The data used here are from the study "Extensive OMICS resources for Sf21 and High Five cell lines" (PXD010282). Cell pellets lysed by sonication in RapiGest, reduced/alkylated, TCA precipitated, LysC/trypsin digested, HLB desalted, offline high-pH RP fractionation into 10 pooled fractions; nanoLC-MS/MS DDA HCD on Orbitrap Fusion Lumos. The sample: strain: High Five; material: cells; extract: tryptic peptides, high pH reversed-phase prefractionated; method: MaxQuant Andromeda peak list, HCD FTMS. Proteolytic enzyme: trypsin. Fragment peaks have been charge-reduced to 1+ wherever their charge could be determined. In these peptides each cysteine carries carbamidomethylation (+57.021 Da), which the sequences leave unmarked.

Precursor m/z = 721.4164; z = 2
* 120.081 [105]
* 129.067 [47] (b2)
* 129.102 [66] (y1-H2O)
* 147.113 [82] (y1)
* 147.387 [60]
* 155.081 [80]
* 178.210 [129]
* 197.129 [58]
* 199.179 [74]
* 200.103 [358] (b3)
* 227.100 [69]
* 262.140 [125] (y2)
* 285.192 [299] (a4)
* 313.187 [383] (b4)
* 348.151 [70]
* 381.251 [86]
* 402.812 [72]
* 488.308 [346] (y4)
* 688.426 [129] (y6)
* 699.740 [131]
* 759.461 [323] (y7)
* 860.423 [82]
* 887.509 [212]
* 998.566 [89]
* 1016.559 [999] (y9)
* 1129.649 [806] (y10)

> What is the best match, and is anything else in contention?
  AGALLEQASILLDK, probability 99%

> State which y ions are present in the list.
y1, y2, y4, y6, y7, y9 and y10.

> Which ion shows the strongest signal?
m/z 1016.559, ion y9, the last 9 residues (EQASILLDK), charge 1+.

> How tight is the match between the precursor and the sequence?
A theoretical m/z of 721.4167 puts the error at -0.4 ppm.

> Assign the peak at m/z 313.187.
That peak, m/z 313.187, is b4: the first 4 residues (AGAL), charge 1+.